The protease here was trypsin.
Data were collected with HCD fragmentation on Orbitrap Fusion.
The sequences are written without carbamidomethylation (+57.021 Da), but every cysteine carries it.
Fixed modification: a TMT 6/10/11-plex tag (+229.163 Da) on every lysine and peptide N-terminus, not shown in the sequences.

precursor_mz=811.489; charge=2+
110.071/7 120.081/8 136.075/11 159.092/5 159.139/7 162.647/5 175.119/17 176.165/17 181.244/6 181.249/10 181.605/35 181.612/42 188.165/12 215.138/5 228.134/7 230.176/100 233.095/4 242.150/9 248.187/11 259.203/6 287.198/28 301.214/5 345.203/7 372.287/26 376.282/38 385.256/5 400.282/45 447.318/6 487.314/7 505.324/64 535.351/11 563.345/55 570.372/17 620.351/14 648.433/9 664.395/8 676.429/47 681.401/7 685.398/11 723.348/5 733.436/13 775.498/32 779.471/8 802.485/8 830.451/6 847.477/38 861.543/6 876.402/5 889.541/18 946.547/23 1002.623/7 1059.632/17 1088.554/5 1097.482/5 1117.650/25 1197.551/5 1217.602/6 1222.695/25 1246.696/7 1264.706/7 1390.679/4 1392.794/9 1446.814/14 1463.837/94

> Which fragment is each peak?
376.28  y1
505.32  y2
620.35  y3
733.44  y4
847.48  y5
946.55  y6
1059.63  y7
1222.70  y8
287.20  b1
400.28  b2
563.35  b3
676.43  b4
775.50  b5
889.54  b6
1002.62  b7
1117.65  b8
1246.70  b9
487.31  y2-H2O
830.45  y5-NH3
259.20  a1
372.29  a2
535.35  a3
648.43  a4
861.54  a6
802.49  precursor-H2O^2
228.13  int NL
136.08  imm Y

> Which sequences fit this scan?
GIYLVNLDEK
Assignment confidence: confident

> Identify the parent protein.
D-allose-binding periplasmic protein (alsB, P39265), residues 107 to 116.

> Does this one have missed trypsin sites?
Missed cleavages: none.

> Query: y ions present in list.
y1, y2, y3, y4, y5, y6, y7 and y8.